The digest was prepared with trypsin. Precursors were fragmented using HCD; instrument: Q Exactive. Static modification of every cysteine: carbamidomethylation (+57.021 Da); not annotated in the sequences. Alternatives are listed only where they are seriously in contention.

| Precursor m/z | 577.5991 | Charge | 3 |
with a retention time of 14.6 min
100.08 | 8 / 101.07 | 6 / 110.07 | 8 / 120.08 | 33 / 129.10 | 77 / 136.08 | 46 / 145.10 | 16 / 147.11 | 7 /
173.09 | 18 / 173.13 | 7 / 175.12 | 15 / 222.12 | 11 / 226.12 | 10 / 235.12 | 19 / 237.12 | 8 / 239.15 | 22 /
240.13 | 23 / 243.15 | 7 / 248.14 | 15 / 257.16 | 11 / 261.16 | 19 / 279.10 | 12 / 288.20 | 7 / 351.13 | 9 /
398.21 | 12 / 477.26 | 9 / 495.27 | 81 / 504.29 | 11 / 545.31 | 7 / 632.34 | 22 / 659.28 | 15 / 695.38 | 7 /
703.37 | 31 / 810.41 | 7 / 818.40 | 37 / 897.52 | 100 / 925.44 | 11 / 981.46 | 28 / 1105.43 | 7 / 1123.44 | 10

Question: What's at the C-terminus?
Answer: Lysine (K)

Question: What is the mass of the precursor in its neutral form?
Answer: Subtract 1.00728 from the m/z and multiply the result by 3: 1729.775 Da.

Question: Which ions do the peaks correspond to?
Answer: 147.11 [y1 +K], 261.16 [y2 +N], 398.21 [y3 +H], 495.27 [y4 +P], 248.14 [y4(2+)], 695.38 [y6 +SI], 810.41 [y7 +D], 925.44 [y8 +D], 243.15 [b2 +KN], 659.28 [b6], 1123.44 [b10], 129.10 [y1-H2O], 477.26 [y4-H2O], 226.12 [b2-NH3], 1105.43 [b10-H2O], 110.07 [imm H], 120.08 [imm F]

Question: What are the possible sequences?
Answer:
#1 KNPDM[+15.9949]GFDDSIPHNK (prob. 99%)

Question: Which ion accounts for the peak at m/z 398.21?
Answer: The peak at m/z 398.21 is assigned to y3, which represents the last 3 residues (HNK), charge 1+.